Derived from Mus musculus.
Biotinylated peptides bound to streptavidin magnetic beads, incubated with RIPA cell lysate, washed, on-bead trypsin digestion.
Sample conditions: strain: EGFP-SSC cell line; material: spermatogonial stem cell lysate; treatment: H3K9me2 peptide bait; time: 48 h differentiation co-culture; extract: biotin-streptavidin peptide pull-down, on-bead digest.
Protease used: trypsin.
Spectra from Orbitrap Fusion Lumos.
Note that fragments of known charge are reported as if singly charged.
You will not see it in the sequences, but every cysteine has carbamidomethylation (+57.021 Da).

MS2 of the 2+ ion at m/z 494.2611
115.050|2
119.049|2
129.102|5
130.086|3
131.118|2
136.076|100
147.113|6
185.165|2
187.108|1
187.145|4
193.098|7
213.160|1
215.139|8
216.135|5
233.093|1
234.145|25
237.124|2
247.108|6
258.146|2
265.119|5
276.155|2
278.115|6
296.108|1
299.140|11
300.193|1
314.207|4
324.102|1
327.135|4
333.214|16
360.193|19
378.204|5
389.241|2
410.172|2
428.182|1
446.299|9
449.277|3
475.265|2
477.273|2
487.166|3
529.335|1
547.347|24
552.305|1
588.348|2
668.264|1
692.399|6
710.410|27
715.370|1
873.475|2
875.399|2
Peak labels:
ion	m/z
y1 +K	147.113
y2 +S	234.145
y3 +V	333.214
y4 +L	446.299
y5 +T	547.347
y6 +Y	710.410
y7 +Y	873.475
b2 +GG	115.050
b3 +Y	278.115
y1-H2O	129.102
y1-NH3	130.086
y2-H2O	216.135
y4-NH3 2+	215.139
y5-H2O	529.335
y6-H2O	692.399
int. LV-CO	185.165
int. VS	187.108
int. LV	213.160
int. YT-CO	237.124
int. YT-H2O	247.108
int. YT	265.119
int. YY-CO	299.140
int. LVS	300.193
int. TLV	314.207
int. YY	327.135
int. YTL-H2O	360.193
int. YTL	378.204
int. YYT-H2O	410.172
int. YYT	428.182
int. YTLV	477.273
immonium Y	136.076
Peptide call: GGYYTLVSK
Match confidence: near certain
Mods: none
Elemental formula: C46H70N10O14
Calculated monoisotopic mass: 986.5073 Da
Bonds covered: 7 of 8
Taxon: Mus musculus
Precursor neutral mass: 986.508 Da
Specificity: one end was not made by the enzyme
Order not fixed by the main ion series: none